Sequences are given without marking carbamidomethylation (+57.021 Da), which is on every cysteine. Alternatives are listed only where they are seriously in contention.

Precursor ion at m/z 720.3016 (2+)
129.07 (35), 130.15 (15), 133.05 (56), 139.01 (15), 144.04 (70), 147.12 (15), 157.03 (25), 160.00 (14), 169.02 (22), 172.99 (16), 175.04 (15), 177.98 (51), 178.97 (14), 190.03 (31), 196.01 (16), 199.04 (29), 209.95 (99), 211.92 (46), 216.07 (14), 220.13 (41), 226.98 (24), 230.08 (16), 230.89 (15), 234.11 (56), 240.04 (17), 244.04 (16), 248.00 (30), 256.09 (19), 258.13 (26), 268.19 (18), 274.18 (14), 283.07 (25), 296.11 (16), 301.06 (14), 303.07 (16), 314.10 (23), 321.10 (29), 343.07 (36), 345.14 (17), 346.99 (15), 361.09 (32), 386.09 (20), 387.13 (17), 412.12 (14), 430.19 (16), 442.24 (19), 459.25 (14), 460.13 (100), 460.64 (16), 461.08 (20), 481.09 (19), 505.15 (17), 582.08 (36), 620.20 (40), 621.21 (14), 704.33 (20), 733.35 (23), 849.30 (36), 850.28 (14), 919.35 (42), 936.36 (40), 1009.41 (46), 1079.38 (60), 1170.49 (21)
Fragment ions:
* 129.07 = y1-H2O
* 133.05 = a1
* 147.12 = y1
* 216.07 = y2-H2O
* 220.13 = a2
* 230.08 = b2-H2O
* 234.11 = y2
* 248.00 = b2
* 343.07 = b3-H2O
* 345.14 = y3-H2O
* 361.09 = b3
* 460.13 = y4
* 620.20 = y5
* 621.21 = y5 isotope
* 733.35 = y6
* 919.35 = y8
* 1079.38 = y9
Proposed peptide: CSLCGELCPESK [0.99]
Mods: only the fixed ones | Molecular formula: C56H94N16O22S3 | Monoisotopic mass: 1438.5891 Da | Bond coverage: 8 of 11 | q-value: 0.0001 | Neutral mass: 1438.589 Da | Order taken from the database: C1-S2, G5-E6, P9-E10

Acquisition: Digested with trypsin. Note that fragmentation was by HCD. Fragment tolerance: 0.5 m/z.